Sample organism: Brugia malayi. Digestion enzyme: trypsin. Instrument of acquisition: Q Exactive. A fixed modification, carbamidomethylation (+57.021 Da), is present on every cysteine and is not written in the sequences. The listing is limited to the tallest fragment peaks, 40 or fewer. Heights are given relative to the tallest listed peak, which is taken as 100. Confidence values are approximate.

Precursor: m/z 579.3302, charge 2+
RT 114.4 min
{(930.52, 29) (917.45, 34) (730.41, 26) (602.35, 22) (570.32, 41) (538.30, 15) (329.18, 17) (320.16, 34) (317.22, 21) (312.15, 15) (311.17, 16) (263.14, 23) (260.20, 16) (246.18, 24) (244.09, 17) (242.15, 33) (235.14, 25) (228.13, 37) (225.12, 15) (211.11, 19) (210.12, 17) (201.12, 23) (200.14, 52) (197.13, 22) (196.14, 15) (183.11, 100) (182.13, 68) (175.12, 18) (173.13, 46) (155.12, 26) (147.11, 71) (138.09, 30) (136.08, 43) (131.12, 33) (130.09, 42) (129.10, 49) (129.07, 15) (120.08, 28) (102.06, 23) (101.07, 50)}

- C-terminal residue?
  Lysine (K).

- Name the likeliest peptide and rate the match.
  QVTVQIENVK
Match confidence: 99%

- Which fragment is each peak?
  y(1) 147.11
y(2) 246.18
y(5) 602.35
y(6) 730.41
y(8) 930.52
b(2) 228.13
b(3) 329.18
y(1)-18 129.10
y(1)-17 130.09
b(2)-18 210.12
b(2)-17 211.11
b(3)-18 311.17
b(3)-17 312.15
b(5)-18 538.30
a(1) 101.07
a(2) 200.14
precursor-18^2+ 570.32
Imm-E 102.06

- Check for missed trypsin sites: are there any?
  No missed sites.